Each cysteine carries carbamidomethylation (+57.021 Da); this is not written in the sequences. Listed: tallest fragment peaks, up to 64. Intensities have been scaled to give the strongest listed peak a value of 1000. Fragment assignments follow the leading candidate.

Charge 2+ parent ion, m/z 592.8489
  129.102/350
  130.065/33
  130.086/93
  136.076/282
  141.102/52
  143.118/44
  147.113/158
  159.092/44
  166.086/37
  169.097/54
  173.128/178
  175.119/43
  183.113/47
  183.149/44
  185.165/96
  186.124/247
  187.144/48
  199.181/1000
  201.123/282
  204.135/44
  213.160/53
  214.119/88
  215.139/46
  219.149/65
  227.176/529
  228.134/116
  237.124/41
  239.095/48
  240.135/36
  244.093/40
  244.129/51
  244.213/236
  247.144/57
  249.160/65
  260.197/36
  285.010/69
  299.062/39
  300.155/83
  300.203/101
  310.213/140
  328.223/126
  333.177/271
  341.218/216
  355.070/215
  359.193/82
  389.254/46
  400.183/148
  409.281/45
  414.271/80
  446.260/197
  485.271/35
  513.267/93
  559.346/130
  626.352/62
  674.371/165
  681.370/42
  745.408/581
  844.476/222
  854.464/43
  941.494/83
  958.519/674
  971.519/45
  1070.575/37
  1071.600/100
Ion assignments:
129.10 → y1-H2O
130.09 → y1-NH3
147.11 → y1
186.12 → int. NV-CO
199.18 → a2
214.12 → int. NV
227.18 → b2
228.13 → int. LN
300.16 → int. ADI
333.18 → y3
341.22 → b3
400.18 → int. NVAD
446.26 → y4
559.35 → y5
626.35 → b6
674.37 → y6
745.41 → y7
844.48 → y8
941.49 → y9-NH3
958.52 → y9
1071.60 → y10
Peptide matches:
* LLNVADIIGEK, probability 99%
Modified residues: none
Elemental formula: C53H93N13O17
Calculated mass: 1183.6812 Da
Bonds covered: 9 of 10
Species: Entamoeba histolytica
Neutral mass: 1183.683 Da

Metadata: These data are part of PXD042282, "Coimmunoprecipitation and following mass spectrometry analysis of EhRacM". The specimen is from Entamoeba histolytica HM-1:IMSS. Recorded for this sample: strain: HM-1:IMSS; material: trophozoites; genotype: empty vector (pEhEx-HA mock); treatment: DSP crosslinking; medium: BIS medium; extract: anti-HA co-immunoprecipitation eluate. enzyme=trypsin. Data acquired on Orbitrap Fusion Lumos.